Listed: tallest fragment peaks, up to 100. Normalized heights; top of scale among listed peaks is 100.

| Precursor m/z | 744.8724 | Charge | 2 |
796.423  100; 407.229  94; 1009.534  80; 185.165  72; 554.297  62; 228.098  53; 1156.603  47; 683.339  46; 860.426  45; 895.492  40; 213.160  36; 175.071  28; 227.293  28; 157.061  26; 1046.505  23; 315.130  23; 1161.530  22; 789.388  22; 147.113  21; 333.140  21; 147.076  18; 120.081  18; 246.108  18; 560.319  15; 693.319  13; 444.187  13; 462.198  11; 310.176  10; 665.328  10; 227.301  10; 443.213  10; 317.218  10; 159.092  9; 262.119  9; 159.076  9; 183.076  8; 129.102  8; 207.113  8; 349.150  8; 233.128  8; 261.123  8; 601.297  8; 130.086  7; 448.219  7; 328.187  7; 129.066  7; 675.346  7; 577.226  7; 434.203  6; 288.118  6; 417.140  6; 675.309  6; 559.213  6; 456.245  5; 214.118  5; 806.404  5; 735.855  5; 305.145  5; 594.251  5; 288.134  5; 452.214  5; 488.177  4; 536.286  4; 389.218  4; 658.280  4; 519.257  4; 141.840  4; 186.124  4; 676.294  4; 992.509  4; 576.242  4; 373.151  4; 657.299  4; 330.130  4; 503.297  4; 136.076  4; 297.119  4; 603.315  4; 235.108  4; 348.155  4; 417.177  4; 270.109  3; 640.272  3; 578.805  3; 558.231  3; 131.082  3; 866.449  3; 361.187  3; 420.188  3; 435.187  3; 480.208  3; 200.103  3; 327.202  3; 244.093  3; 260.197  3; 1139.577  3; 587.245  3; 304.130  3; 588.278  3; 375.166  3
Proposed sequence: SSASFNVIEFPYK
Probability: 99%
Monoisotopic mass: 1487.7296 Da; Organism: Homo sapiens; Observed mass: 1487.730 Da; Residues whose order the peaks leave open: none
Labelled peaks:
y6: 796.423
y3: 407.229
y8: 1009.534
y4: 554.297
b3-H2O: 228.098
y9: 1156.603
y5: 683.339
y7: 895.492
b2: 175.071
b2-H2O: 157.061
b4-H2O: 315.130
y1: 147.113
b4: 333.140
a2: 147.076
imm. F: 120.081
b3: 246.108
b7: 693.319
b5-H2O: 462.198
y2: 310.176
y5-H2O: 665.328
internal FN: 262.119
internal SA: 159.076
y1-H2O: 129.102
internal SF-CO: 207.113
internal SFN: 349.150
internal PY-CO: 233.128
internal PY: 261.123
y1-NH3: 130.086
internal SFNV: 448.219
b6-NH3: 577.226
b7-H2O: 675.309
internal NVIE: 456.245
internal NV: 214.118
b8: 806.404
a4: 305.145
b6: 594.251
a5: 452.214
y4-H2O: 536.286
y3-H2O: 389.218
internal NV-CO: 186.124
b7-NH3: 676.294
y8-NH3: 992.509
b6-H2O: 576.242
imm. Y: 136.076
internal SF: 235.108
y9(2+): 578.805
internal SA-CO: 131.082
internal FNV: 361.187
internal ASFN: 420.188
b5: 480.208
internal NVI: 327.202
y9-NH3: 1139.577
Probable second peptide in the scan: IVDDWANDGWGLK [z=2] - b2 213.160, y2 260.197, y3 317.218, b3 328.187, b4 443.213, y4 503.297, y5 560.319, y6 675.346, y7 789.388, y8 860.426, y9 1046.505, y10 1161.530

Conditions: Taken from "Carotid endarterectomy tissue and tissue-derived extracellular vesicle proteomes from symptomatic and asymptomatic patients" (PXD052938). The sample was sourced from Homo sapiens. Tissue was pulverised and extracted in RIPA buffer. EVs were isolated by collagenase digestion, size exclusion chromatography and density gradient ultracentrifugation. Digestion used the PreOmics iST kit (Lys-C/trypsin). Label-free LC-MS/MS was run on an Orbitrap Exploris 480. Digested with trypsin. Spectra from Orbitrap Exploris 480, fragmentation method HCD.